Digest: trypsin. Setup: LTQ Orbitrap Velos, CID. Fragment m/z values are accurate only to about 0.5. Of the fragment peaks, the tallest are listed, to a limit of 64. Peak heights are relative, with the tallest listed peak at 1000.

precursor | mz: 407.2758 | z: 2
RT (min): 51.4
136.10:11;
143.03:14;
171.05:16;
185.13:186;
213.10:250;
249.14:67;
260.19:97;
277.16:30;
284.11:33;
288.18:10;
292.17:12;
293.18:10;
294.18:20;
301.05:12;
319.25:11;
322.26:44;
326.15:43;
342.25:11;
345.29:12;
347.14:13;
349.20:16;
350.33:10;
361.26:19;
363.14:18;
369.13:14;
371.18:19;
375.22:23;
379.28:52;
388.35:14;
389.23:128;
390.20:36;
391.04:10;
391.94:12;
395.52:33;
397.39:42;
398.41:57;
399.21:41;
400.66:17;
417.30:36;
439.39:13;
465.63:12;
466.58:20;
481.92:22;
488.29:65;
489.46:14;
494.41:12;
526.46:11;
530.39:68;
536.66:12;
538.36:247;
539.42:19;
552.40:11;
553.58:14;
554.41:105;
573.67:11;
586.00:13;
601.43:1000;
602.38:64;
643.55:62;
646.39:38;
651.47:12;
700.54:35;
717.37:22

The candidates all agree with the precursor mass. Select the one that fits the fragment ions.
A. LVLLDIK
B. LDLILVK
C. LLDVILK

Answer: A
Per candidate, the matched b and y ions number 11 for A, 4 for B and 6 for C.

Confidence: 98%
Peak annotations:
185.13  a2
213.10  b2
260.19  y2
326.15  b3
375.22  y3
398.41  p-H2O^2+
488.29  y4
489.46  y4 isotope
554.41  b5
601.43  y5
602.38  y5 isotope
700.54  y6